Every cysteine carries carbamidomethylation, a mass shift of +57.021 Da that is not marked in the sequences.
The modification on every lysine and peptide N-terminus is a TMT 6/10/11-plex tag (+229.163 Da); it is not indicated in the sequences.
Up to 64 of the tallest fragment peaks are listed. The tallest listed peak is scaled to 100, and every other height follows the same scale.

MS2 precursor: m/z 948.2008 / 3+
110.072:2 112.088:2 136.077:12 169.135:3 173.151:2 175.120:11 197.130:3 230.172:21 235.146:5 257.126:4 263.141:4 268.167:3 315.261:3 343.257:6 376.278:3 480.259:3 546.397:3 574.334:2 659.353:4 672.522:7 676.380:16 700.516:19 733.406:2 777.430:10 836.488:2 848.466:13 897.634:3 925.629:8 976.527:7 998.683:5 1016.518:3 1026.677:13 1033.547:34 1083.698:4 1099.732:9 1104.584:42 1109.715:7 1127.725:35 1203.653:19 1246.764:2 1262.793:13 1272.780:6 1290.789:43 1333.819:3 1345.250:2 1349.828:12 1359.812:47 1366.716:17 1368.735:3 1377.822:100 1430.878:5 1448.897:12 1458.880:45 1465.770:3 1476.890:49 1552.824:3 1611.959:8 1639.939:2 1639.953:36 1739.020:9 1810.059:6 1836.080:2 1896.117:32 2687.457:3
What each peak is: y1+ (175.120) | y4+ (480.259) | y6+ (676.380) | y7+ (777.430) | y8+ (848.466) | y9+ (976.527) | y10+ (1033.547) | y11+ (1104.584) | y12+ (1203.653) | y13+ (1366.716) | y15+ (1552.824) | b1+ (343.257) | b2+ (700.516) | b4+ (925.629) | b5+ (1026.677) | b6+ (1127.725) | b7+ (1290.789) | b8+ (1377.822) | b9+ (1476.890) | b10+ (1639.953) | b11+ (1739.020) | b12+ (1810.059) | y6-NH3+ (659.353) | y10-NH3+ (1016.518) | b6-H2O+ (1109.715) | b7-H2O+ (1272.780) | b8-H2O+ (1359.812) | b9-H2O+ (1458.880) | a1+ (315.261) | a2+ (672.522) | a4+ (897.634) | a5+ (998.683) | a6+ (1099.732) | a7+ (1262.793) | a8+ (1349.828) | a9+ (1448.897) | a10+ (1611.959) | internal PV-CO (169.135) | internal PV (197.130) | internal VY-CO (235.146) | internal AGQ (257.126) | internal VY (263.141) | internal PVA (268.167) | imm. R-NH3 (112.088) | imm. Y (136.077) | tag ion (230.172)
Best hit: LKPQTTYSVYVAGQATPVASFR
P(correct): 99%
Lower-ranked matches: none in contention
PTMs: only the fixed ones
Intensity explained: 90%
Species: Cupriavidus necator

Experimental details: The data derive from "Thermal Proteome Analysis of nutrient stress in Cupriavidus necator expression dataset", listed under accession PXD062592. The sample was taken from Cupriavidus necator H16. The sample: strain: H16; material: cells. The proteins had been digested by trypsin. MS instrument: Q Exactive. These are deconvoluted peaks, so an ion of higher charge, the precursor included, can appear at its 1+ m/z.